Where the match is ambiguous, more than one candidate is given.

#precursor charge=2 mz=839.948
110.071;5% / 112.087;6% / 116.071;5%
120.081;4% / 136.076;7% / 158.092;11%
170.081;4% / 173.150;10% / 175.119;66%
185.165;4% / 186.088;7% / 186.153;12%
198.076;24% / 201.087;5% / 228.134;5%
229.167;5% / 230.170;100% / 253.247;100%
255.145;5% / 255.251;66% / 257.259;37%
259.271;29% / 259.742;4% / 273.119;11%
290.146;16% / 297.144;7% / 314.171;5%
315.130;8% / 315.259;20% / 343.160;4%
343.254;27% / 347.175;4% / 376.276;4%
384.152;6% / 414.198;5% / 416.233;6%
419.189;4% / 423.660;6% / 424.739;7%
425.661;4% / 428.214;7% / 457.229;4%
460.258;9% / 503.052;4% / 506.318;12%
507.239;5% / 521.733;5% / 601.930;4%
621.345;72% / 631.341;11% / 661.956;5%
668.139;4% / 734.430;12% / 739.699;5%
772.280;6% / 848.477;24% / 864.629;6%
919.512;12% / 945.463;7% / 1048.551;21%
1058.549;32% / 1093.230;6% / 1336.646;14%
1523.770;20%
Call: [+229.1629]-LYDINAELVEDR
Chance of being right: 0.99
PTMs: a TMT 6/10/11-plex tag on the N-terminus | Elemental formula: C71[13C]4H120N17[15N]O25 | Theoretical neutral mass: 1677.8777 Da | Bond coverage: 10 of 11 | Neutral mass: 1677.881 Da | Residues whose order the peaks leave open: L8-V9
Peak assignments:
m/z 175.119: y1
m/z 290.146: y2
m/z 419.189: y3
m/z 631.341: y5
m/z 945.463: y8
m/z 1058.549: y9
m/z 1336.646: y11
m/z 343.254: b1
m/z 506.318: b2
m/z 621.345: b3
m/z 734.430: b4
m/z 848.477: b5
m/z 919.512: b6
m/z 1048.551: b7
m/z 158.092: y1-17
m/z 273.119: y2-17
m/z 315.259: a1
m/z 314.171: internal AEL
m/z 315.130: internal NAE
m/z 343.160: internal DIN
m/z 414.198: internal DINA
m/z 428.214: internal INAE
m/z 457.229: internal LVED
m/z 112.087: R-17 immonium
m/z 136.076: Y immonium
m/z 230.170: tag ion

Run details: Organism(s): Lathyrus oleraceus subsp. oleraceus. Conditions of this sample: material: seed protein isolate. Proteins were digested with trypsin. Mass spectrometer: Q Exactive.